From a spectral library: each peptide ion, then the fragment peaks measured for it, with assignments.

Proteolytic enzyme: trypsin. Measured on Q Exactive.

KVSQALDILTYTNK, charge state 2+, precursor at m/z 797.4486
101.07 7 Imm-Q
101.11 6 a1
103.83 3
108.03 3
110.07 13
122.26 3
127.64 5
129.10 100 y1-H2O
130.09 7 y1-NH3
136.07 14 Imm-Y
139.51 4
146.07 4
147.11 12 y1
152.06 14
157.13 4
168.08 3
175.12 5
183.15 9
185.13 4
186.09 6
187.14 5
197.13 4
208.39 4
210.16 4 b2-H2O
215.14 3
216.10 7
220.47 5
226.12 4
228.17 7 b2
233.63 5
244.13 3 y2-NH3
248.01 5
261.16 4 y2
263.75 4
281.05 5
300.10 6
321.15 7
344.51 11
362.20 11 y3
370.50 7
399.55 6
400.22 4 int(SQAL)
426.23 3 b4-NH3
432.16 4
514.30 3 b5
515.24 3
525.26 10 y4
567.30 11
626.31 11 y5
627.39 3 b6
681.34 5
739.40 3 y6
742.41 3 b7
794.42 3
852.48 6 y7
855.49 6 b8
931.49 5
967.51 10 y8
968.57 7 b9
1051.61 4 b10-H2O
1069.63 5 b10
1080.59 9 y9
1151.63 11 y10
1366.72 13 y12
Confidence: 99%